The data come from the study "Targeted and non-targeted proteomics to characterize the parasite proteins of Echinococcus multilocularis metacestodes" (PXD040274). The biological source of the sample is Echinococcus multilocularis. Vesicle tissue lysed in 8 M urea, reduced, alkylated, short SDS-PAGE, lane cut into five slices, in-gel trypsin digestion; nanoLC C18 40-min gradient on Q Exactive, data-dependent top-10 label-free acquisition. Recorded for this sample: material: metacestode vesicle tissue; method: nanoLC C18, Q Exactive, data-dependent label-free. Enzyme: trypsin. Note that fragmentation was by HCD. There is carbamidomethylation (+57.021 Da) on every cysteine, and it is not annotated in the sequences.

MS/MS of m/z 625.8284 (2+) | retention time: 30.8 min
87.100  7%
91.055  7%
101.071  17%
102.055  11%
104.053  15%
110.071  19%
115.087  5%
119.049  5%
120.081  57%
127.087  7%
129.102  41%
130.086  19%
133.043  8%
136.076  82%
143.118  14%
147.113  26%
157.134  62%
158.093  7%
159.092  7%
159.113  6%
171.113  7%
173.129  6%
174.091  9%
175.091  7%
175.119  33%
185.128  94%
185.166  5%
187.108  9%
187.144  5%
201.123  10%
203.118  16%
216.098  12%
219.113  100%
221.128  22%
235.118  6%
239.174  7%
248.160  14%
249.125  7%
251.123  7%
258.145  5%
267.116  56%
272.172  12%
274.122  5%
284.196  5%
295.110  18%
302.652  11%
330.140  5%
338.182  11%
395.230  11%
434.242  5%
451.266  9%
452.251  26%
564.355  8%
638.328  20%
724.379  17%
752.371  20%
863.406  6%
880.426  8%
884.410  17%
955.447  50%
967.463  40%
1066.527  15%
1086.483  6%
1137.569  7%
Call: IAVSQNWGFTK
Estimated confidence: 0.99
Modified residues: none; Theoretical neutral mass: 1249.6455 Da; Mass error: -2.6 ppm; Matched intensity: 43%; Cleavages seen: 10 of 10; Source protein: 60S ribosomal protein L10 (EmuJ_000094300, A0A087VYA4); Protein's organism: Echinococcus multilocularis; Precursor neutral mass: 1249.642 Da; Order taken from the database: none
Assigned peaks: immonium Q = 101.07; immonium F = 120.08; y1-H2O = 129.10; y1-NH3 = 130.09; y1 = 147.11; a2 = 157.13; immonium W = 159.09; b2 = 185.13; y2 = 248.16; int(AVS) = 258.15; b3 = 284.20; int(SQN) = 330.14; y3 = 395.23; y4-H2O = 434.24; y4 = 452.25; y5 = 638.33; y6 = 752.37; y7-NH3 = 863.41; y7 = 880.43; y8 = 967.46; y9 = 1066.53; y10 = 1137.57
Probable co-eluting peptide: YMACCLLYR, 2+, precursor 625.28. Ions: y1 = 175.12; b2 = 295.11; y2 = 338.18; y3 = 451.27; y5 = 724.38; y6 = 884.41; y7 = 955.45; y8 = 1086.48